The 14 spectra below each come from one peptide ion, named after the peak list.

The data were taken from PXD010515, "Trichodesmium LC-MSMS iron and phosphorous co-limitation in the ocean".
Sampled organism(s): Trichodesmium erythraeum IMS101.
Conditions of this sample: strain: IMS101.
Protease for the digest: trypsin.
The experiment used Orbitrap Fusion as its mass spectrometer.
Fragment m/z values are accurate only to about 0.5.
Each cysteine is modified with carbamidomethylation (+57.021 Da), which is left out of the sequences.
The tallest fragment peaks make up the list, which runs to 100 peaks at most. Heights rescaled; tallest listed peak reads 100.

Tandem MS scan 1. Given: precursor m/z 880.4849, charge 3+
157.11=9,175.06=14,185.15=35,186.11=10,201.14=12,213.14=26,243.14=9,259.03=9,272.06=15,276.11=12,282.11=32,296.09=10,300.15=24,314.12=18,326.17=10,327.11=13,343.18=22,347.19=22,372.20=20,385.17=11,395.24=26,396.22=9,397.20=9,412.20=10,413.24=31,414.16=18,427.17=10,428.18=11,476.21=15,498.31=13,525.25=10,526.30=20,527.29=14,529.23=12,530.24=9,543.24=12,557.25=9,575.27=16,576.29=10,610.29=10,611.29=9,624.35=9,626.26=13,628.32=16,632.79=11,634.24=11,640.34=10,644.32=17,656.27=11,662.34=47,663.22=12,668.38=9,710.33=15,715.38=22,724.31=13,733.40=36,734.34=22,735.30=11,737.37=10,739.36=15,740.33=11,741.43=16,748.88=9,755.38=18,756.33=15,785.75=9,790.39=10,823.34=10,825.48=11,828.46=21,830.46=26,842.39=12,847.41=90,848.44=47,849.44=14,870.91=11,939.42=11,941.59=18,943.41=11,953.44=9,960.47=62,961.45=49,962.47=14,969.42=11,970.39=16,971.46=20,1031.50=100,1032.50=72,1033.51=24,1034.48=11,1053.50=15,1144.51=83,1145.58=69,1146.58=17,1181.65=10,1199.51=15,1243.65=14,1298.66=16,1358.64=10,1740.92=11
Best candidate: VLSLINDLANQTNVLALNASVEATR (0.99)
Error: +1.5 ppm
Species: Trichodesmium erythraeum
Measured neutral mass: 2638.433 Da
Interpreted peaks:
175.06: y1
276.11: y2
347.19: y3
476.21: y4
575.27: y5
662.34: y6
733.40: y7
847.41: y8
960.47: y9
1031.50: y10
1144.51: y11
1243.65: y12
213.14: b2
300.15: b3
413.24: b4
526.30: b5
640.34: b6
755.38: b7
1053.50: b10
1181.65: b11
748.88: b14++
157.11: y1-H2O
557.25: y5-H2O
644.32: y6-H2O
715.38: y7-H2O
282.11: b3-H2O
395.24: b4-H2O
737.37: b7-H2O
632.79: b12-H2O++
739.36: b14-H2O++
185.15: a2
498.31: a5
943.41: y9-NH3 or y18++
396.22: b4-H2O iso1
663.22: y6 iso1
734.34: y7 iso1
848.44: y8 iso1
1032.50: y10 iso1
1145.58: y11 iso1

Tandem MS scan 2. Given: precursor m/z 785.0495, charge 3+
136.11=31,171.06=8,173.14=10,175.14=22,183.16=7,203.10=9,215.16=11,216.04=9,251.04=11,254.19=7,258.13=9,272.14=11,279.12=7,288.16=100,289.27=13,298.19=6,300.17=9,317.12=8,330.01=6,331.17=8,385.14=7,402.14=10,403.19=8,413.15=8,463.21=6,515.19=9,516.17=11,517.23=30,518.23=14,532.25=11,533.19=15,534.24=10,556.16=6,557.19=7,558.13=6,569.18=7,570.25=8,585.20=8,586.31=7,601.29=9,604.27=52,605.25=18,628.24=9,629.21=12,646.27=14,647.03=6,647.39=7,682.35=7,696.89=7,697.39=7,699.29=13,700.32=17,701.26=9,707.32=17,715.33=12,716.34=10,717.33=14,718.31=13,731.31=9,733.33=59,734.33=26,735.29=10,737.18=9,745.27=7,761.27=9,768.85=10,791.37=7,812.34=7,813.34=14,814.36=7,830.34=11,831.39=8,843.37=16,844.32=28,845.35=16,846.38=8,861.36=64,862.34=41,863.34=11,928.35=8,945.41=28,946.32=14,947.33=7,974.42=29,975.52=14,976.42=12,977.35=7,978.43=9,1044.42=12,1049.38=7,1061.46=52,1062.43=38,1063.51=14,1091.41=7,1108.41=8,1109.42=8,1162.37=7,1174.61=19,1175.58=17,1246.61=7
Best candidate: MANTDLALDYALSLQESGGDIR (0.99)
Error: -0.0 ppm
Species: Trichodesmium erythraeum
Measured neutral mass: 2352.127 Da
Interpreted peaks:
175.14: y1
288.16: y2
517.23: y5
604.27: y6
733.33: y7
861.36: y8
974.42: y9
1061.46: y10
1174.61: y11
203.10: b2
317.12: b3
533.19: b5
646.27: b6
717.33: b7
830.34: b8
945.41: b9
1108.41: b10
385.14: y3-H2O
715.33: y7-H2O
843.37: y8-H2O
844.32: y8-NH3
515.19: b5-H2O
516.17: b5-NH3
628.24: b6-H2O
629.21: b6-NH3
699.29: b7-H2O
700.32: b7-NH3
812.34: b8-H2O
813.34: b8-NH3
928.35: b9-NH3
1091.41: b10-NH3
136.11: imm. Y
605.25: y6 iso1
701.26: b7-NH3 iso1
734.33: y7 iso1
814.36: b8-NH3 iso1
845.35: y8-NH3 iso1
862.34: y8 iso1
946.32: b9 iso1
975.52: y9 iso1
1062.43: y10 iso1
1175.58: y11 iso1

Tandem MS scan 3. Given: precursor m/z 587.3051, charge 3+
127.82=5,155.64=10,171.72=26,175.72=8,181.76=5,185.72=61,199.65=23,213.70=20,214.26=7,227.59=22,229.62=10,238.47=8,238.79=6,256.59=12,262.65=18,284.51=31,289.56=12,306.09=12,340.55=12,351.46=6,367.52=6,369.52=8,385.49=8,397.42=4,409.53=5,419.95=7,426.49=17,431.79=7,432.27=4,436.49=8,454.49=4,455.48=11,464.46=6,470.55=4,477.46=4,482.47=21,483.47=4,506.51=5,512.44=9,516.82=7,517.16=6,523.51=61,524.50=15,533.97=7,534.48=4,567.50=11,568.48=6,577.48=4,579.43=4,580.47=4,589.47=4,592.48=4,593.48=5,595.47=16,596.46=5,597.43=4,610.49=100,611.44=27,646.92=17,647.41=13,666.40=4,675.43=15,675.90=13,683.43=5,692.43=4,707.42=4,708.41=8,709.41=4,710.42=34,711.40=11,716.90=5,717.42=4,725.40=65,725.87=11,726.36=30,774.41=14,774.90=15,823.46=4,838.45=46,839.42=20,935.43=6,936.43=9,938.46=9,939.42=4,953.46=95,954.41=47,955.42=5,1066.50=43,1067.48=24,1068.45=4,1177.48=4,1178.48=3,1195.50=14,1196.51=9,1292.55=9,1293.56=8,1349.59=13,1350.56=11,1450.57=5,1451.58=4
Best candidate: IVPTGPEIDLDSPHNR (0.99)
Error: +1.9 ppm
Species: Trichodesmium erythraeum
Measured neutral mass: 1758.893 Da
Interpreted peaks:
426.49: y3
213.70: y3++
523.51: y4
610.49: y5
725.40: y6
838.45: y7
419.95: y7++
953.46: y8
477.46: y8++
1066.50: y9
533.97: y9++
1195.50: y10
1292.55: y11
646.92: y11++
1349.59: y12
675.43: y12++
725.87: y13++
774.41: y14++
707.42: y6-H2O
708.41: y6-NH3
936.43: y8-NH3
524.50: y4 iso1
611.44: y5 iso1
709.41: y6-NH3 iso1
839.42: y7 iso1
954.41: y8 iso1
1067.48: y9 iso1
1196.51: y10 iso1
1293.56: y11 iso1
1350.56: y12 iso1

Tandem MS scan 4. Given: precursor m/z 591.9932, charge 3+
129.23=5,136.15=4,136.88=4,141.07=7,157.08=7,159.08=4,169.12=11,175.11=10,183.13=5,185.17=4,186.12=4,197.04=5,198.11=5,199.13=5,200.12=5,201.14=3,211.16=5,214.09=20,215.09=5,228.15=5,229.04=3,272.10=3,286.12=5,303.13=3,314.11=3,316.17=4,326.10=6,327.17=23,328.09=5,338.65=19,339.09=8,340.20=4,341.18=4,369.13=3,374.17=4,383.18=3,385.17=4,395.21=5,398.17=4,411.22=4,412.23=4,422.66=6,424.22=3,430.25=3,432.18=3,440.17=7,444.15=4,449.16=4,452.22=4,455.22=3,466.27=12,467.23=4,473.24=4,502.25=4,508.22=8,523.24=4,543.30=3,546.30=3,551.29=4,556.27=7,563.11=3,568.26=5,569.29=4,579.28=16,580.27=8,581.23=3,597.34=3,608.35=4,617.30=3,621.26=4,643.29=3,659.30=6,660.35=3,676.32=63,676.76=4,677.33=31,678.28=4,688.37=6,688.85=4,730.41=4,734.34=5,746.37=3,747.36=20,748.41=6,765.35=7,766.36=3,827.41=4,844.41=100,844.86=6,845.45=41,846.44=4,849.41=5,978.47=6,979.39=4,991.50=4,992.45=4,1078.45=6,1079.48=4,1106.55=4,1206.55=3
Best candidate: VNLIGAGASFPAPLYQR (0.99)
Error: +0.2 ppm
Species: Trichodesmium erythraeum
Measured neutral mass: 1772.958 Da
Interpreted peaks:
175.11: y1
303.13: y2
466.27: y3
579.28: y4
676.32: y5
338.65: y5++
747.36: y6
844.41: y7
991.50: y8
1078.45: y9
1206.55: y11
214.09: b2
327.17: b3
440.17: b4
568.26: b6
157.08: y1-H2O
286.12: y2-NH3
827.41: y7-NH3
197.04: b2-NH3
551.29: b6-NH3
608.35: b7-NH3
186.12: a2
467.23: y3 iso1
580.27: y4 iso1
748.41: y6 iso1
1079.48: y9 iso1

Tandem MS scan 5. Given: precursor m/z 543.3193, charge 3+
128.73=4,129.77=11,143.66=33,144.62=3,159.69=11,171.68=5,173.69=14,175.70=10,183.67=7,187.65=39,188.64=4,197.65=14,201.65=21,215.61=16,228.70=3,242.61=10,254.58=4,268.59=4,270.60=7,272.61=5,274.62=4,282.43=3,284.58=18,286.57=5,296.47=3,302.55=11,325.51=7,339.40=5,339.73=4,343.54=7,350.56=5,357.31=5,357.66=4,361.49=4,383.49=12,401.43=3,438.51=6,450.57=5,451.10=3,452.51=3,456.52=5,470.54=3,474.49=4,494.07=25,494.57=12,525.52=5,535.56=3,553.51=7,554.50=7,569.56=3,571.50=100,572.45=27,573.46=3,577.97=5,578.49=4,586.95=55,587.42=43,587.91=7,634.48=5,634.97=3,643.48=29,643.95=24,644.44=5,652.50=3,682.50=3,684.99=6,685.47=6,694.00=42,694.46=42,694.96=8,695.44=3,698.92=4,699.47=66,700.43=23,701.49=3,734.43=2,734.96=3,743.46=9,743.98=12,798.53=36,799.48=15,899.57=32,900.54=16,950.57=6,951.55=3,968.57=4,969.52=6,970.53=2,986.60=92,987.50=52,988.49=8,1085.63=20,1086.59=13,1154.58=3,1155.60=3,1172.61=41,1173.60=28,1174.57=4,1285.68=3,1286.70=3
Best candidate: AAVTLSVSTVKPLGER (0.99)
Error: +3.4 ppm
Species: Trichodesmium erythraeum
Measured neutral mass: 1626.936 Da
Interpreted peaks:
571.50: y5
699.47: y6
798.53: y7
899.57: y8
986.60: y9
494.07: y9++
1085.63: y10
1172.61: y11
586.95: y11++
643.48: y12++
694.00: y13++
743.46: y14++
968.57: y9-H2O
572.45: y5 iso1
700.43: y6 iso1
799.48: y7 iso1
900.54: y8 iso1
987.50: y9 iso1
1086.59: y10 iso1
1173.60: y11 iso1

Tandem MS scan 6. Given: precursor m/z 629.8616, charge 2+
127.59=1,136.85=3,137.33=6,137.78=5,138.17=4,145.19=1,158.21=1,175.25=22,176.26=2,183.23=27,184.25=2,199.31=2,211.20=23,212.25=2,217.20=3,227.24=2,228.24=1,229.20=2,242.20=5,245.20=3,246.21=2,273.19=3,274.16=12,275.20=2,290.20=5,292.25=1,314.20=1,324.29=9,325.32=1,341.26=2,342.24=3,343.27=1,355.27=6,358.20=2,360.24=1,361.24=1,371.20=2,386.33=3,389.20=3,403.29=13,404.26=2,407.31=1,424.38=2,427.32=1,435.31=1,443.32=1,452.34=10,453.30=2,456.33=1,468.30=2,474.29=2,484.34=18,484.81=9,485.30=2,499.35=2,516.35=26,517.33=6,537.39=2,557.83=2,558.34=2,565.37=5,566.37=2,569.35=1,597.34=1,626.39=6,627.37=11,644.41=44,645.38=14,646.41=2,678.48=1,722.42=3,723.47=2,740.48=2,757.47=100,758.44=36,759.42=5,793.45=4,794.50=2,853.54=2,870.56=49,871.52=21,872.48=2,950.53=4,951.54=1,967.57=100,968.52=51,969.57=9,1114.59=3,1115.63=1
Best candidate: GSFPLLQILDR (0.99)
Error: +0.4 ppm
Species: Trichodesmium erythraeum
Measured neutral mass: 1257.709 Da
Interpreted peaks:
175.25: y1
290.20: y2
403.29: y3
516.35: y4
644.41: y5
757.47: y6
870.56: y7
967.57: y8
1114.59: y9
389.20: b4
273.19: y2-NH3
626.39: y5-H2O
627.37: y5-NH3
950.53: y8-NH3
274.16: b3-H2O
484.34: y8++ or b5-H2O
404.26: y3 iso1
517.33: y4 iso1
645.38: y5 iso1
758.44: y6 iso1
871.52: y7 iso1
968.52: y8 iso1
1115.63: y9 iso1

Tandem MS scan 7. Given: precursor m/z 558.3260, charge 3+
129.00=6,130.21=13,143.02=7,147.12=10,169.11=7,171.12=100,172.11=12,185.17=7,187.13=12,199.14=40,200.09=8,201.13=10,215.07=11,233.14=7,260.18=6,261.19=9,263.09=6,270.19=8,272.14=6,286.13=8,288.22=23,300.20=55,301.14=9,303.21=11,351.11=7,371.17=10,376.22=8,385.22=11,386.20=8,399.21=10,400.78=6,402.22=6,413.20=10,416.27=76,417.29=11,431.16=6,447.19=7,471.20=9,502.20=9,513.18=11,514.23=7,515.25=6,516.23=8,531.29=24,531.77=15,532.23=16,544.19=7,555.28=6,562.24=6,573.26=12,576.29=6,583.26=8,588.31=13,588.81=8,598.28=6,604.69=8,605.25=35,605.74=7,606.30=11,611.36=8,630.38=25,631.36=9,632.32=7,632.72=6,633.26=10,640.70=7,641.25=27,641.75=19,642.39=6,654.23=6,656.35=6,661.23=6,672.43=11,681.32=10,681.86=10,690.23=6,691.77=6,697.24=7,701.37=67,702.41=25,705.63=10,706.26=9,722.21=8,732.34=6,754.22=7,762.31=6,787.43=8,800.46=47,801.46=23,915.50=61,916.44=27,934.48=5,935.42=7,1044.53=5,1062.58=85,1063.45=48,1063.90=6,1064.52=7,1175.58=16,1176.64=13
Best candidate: VVLGEIFDVAVDIRK (0.99)
Error: +0.1 ppm
Species: Trichodesmium erythraeum
Measured neutral mass: 1671.956 Da
Interpreted peaks:
147.12: y1
303.21: y2
416.27: y3
531.29: y4
630.38: y5
701.37: y6
800.46: y7
400.78: y7++
915.50: y8
1062.58: y9
531.77: y9++
1175.58: y10
588.31: y10++
681.86: y12++
787.43: y14++
199.14: b2
611.36: b6
286.13: y2-NH3
399.21: y3-NH3
1044.53: y9-H2O
672.43: y12-H2O++
171.12: a2
417.29: y3 iso1
631.36: y5 iso1
702.41: y6 iso1
801.46: y7 iso1
916.44: y8 iso1
1063.45: y9 iso1
1176.64: y10 iso1

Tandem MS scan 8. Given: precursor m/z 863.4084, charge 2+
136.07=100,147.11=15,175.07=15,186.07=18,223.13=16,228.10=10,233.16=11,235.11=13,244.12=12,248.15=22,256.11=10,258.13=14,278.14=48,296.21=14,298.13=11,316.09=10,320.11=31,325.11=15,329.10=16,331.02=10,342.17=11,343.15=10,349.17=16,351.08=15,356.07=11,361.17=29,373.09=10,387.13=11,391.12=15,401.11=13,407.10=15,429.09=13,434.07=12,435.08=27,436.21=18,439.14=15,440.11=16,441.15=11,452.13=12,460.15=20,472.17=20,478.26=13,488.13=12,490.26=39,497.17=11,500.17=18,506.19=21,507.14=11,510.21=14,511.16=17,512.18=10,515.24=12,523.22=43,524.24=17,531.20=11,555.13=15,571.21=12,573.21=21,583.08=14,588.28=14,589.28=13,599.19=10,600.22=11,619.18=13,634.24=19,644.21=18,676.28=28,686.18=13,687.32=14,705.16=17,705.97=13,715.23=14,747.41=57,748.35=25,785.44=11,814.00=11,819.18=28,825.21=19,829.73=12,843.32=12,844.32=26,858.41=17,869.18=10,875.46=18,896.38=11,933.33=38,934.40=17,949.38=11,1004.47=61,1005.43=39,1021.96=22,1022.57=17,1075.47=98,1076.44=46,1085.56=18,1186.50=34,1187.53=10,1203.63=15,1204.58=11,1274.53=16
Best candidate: SSYNAQAAADAWELTK (0.99)
Error: +1.0 ppm
Species: Trichodesmium erythraeum
Measured neutral mass: 1724.802 Da
Interpreted peaks:
147.11: y1
248.15: y2
361.17: y3
490.26: y4
676.28: y5
747.41: y6
933.33: y8
1004.47: y9
1075.47: y10
1203.63: y11
1274.53: y12
175.07: b2
452.13: b4
523.22: b5
320.11: b3-H2O
434.07: b4-H2O
435.08: b4-NH3
506.19: b5-NH3
634.24: b6-NH3
705.16: b7-NH3
136.07: imm. Y
524.24: b5 iso1
748.35: y6 iso1
934.40: y8 iso1
1005.43: y9 iso1
1076.44: y10 iso1
1204.58: y11 iso1

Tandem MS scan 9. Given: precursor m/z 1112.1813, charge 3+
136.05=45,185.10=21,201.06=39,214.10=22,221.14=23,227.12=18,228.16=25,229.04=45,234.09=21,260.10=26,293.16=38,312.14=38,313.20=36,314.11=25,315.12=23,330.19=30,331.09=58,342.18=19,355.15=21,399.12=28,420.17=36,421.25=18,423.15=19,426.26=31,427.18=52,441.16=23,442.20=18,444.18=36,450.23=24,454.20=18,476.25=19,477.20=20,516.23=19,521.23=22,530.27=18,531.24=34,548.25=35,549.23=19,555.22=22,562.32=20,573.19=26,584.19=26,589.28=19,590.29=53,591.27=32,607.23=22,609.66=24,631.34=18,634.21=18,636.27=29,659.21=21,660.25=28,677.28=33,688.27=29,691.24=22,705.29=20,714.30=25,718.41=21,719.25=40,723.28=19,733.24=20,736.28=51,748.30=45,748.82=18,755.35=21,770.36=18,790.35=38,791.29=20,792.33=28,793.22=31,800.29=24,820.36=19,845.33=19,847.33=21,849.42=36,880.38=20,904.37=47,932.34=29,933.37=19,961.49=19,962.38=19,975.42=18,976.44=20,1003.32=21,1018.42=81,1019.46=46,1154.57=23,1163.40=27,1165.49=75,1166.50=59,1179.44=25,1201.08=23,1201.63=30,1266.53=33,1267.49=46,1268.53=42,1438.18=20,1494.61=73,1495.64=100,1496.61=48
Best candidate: QMALYEINDTGYQALEPMTFGGNLEQDASK (0.99)
Error: +1.5 ppm
Species: Trichodesmium erythraeum
Measured neutral mass: 3333.522 Da
Interpreted peaks:
234.09: y2
420.17: y4
548.25: y5
677.28: y6
790.35: y7
904.37: y8
961.49: y9
1018.42: y10
1165.49: y11
1266.53: y12
1494.61: y14
260.10: b2
331.09: b3
444.18: b4
607.23: b5
736.28: b6
849.42: b7
1179.44: b10
659.21: y6-H2O
660.25: y6-NH3
427.18: b4-NH3
589.28: b5-H2O
719.25: b6-NH3
847.33: b15-H2O++
136.05: imm. Y
791.29: y7 iso1
1019.46: y10 iso1
1166.50: y11 iso1

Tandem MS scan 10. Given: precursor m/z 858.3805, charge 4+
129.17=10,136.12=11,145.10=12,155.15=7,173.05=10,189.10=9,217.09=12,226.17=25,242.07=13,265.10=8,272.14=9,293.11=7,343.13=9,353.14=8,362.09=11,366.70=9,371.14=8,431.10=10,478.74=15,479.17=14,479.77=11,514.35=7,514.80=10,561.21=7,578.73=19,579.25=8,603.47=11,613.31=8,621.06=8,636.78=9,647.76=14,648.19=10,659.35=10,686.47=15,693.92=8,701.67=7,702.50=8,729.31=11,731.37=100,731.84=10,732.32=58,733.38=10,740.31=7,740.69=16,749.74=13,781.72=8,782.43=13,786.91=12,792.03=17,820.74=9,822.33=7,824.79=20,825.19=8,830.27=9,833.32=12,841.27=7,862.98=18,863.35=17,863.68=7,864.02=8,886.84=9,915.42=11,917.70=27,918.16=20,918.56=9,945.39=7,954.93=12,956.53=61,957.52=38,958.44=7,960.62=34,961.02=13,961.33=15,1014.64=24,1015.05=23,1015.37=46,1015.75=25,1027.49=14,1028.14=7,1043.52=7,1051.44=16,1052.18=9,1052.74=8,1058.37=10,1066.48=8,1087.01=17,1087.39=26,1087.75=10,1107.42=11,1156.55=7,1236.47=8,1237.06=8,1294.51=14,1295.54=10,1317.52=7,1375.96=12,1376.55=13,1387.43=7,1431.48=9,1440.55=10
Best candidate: ATSEYEYDEEIDRDAWADDEAPKPYQAPR (0.99)
Error: +0.6 ppm
Species: Trichodesmium erythraeum
Measured neutral mass: 3429.493 Da
Interpreted peaks:
272.14: y2
343.13: y3
731.37: y6
956.53: y8
478.74: y8++
1027.49: y9
514.35: y9++
1156.55: y10
693.92: y12++
729.31: y13++
822.33: y14++
915.42: y16++
1051.44: y18++
1107.42: y19++
1236.47: y21++
1294.51: y22++
863.35: y22+++
1375.96: y23++
917.70: y23+++
960.62: y24+++
1087.01: y27+++
173.05: b2
155.15: b2-H2O
242.07: b3-H2O
371.14: b4-H2O
145.10: a2
1440.55: y24++ or y13-NH3
136.12: imm. Y
957.52: y8 iso1

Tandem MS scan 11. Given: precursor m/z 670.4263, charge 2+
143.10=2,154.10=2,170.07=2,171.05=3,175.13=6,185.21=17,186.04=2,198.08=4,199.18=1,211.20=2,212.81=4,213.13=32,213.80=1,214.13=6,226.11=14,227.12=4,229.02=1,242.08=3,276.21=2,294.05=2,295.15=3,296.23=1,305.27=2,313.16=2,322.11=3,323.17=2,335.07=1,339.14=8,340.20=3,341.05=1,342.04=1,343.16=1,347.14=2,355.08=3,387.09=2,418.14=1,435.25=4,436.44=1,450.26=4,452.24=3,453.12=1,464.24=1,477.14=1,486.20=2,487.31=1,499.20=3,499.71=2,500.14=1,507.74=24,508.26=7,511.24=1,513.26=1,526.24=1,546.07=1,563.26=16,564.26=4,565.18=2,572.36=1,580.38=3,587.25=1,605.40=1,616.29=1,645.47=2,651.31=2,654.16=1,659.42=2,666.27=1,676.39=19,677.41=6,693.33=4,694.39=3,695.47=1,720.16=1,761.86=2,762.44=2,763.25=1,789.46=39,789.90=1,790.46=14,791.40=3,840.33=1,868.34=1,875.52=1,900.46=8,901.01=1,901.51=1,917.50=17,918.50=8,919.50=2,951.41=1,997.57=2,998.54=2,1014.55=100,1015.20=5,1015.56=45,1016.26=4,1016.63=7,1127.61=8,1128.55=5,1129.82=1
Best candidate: VLIPQLLQLFR (0.99)
Error: -0.5 ppm
Species: Trichodesmium erythraeum
Measured neutral mass: 1338.838 Da
Interpreted peaks:
175.13: y1
322.11: y2
435.25: y3
563.26: y4
676.39: y5
339.14: y5++
789.46: y6
917.50: y7
1014.55: y8
507.74: y8++
1127.61: y9
213.13: b2
900.46: y7-NH3
185.21: a2
436.44: y3 iso1
564.26: y4 iso1
677.41: y5 iso1
918.50: y7 iso1
1128.55: y9 iso1

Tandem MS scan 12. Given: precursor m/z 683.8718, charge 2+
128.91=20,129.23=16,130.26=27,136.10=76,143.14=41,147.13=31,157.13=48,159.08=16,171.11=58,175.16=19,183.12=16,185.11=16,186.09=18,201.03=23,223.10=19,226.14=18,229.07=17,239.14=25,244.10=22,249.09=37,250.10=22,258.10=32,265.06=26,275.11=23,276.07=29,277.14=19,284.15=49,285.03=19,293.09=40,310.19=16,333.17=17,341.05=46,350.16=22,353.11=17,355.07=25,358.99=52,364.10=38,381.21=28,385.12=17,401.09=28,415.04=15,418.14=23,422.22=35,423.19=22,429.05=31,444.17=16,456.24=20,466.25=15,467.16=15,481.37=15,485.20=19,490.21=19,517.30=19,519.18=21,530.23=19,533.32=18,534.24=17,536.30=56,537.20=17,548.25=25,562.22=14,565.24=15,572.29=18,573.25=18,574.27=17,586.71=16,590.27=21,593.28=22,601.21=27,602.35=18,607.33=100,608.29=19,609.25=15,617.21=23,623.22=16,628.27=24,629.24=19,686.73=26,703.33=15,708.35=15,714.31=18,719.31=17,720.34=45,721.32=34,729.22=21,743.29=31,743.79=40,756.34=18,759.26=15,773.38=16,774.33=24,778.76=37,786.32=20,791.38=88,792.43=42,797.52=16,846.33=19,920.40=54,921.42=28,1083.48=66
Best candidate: GLLYEAIANFQK (0.99)
Error: -0.1 ppm
Species: Trichodesmium erythraeum
Measured neutral mass: 1365.729 Da
Interpreted peaks:
147.13: y1
275.11: y2
422.22: y3
536.30: y4
607.33: y5
720.34: y6
791.38: y7
920.40: y8
1083.48: y9
171.11: b2
284.15: b3
519.18: y4-NH3
703.33: y6-NH3
143.14: a2
548.25: a5
136.10: imm. Y
537.20: y4 iso1
608.29: y5 iso1
792.43: y7 iso1
921.42: y8 iso1

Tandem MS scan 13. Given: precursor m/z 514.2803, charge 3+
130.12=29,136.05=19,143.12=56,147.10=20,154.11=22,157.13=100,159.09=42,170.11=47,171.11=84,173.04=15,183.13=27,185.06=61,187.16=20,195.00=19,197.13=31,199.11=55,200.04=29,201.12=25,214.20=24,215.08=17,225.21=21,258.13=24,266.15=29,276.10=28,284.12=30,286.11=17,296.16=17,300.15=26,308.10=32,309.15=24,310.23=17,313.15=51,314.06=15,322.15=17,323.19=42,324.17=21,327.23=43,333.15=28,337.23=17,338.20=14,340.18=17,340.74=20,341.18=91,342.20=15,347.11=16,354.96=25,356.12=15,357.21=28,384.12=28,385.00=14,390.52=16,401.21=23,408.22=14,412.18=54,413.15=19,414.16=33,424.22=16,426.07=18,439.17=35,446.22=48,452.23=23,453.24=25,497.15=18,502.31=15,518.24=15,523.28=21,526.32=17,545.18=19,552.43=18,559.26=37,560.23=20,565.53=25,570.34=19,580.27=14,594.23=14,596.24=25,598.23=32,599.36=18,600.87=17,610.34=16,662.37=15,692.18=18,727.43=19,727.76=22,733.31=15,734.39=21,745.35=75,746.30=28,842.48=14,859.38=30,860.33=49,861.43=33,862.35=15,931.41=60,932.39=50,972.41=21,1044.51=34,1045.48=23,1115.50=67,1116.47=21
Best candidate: IAQLALADFWAGHK (0.99)
Error: -0.5 ppm
Species: Trichodesmium erythraeum
Measured neutral mass: 1539.819 Da
Interpreted peaks:
147.10: y1
284.12: y2
341.18: y3
171.11: y3++
412.18: y4
598.23: y5
745.35: y6
860.33: y7
931.41: y8
1044.51: y9
1115.50: y10
185.06: b2
313.15: b3
610.34: b6
565.53: b10++
600.87: b11++
266.15: y2-H2O
323.19: y3-H2O
580.27: y5-H2O
296.16: b3-NH3
408.22: b4-H2O
157.13: a2
159.09: imm. W
413.15: y4 iso1
746.30: y6 iso1
861.43: y7 iso1
1045.48: y9 iso1
1116.47: y10 iso1

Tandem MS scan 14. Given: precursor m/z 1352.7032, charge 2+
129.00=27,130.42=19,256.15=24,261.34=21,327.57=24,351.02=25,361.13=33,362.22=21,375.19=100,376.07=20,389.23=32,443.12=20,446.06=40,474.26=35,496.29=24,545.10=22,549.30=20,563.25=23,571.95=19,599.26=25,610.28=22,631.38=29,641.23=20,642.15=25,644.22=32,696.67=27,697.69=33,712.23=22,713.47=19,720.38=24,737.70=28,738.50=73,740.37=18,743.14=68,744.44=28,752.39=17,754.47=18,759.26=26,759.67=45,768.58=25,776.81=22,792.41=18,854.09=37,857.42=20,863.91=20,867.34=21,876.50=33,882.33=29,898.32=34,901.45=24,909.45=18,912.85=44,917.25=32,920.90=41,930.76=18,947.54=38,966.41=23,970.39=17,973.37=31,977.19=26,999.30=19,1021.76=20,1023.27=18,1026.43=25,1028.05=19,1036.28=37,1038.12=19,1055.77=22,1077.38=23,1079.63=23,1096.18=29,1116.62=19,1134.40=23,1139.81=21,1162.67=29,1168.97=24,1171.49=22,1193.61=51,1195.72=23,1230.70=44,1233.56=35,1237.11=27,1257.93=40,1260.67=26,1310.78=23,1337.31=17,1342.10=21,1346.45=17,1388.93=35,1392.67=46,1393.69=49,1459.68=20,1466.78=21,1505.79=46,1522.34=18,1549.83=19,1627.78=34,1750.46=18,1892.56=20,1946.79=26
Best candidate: IFNVVGEPVDELGPVGTEDKSPIHR (0.90)
Error: +1.9 ppm
Species: Trichodesmium erythraeum
Measured neutral mass: 2703.392 Da
Interpreted peaks:
1392.67: y13
1505.79: y14
973.37: y18++
1038.12: y19++
375.19: b3
474.26: b4
759.26: b7
1466.78: b14
720.38: y6-NH3
1171.49: a11
376.07: b3 iso1
1393.69: y13 iso1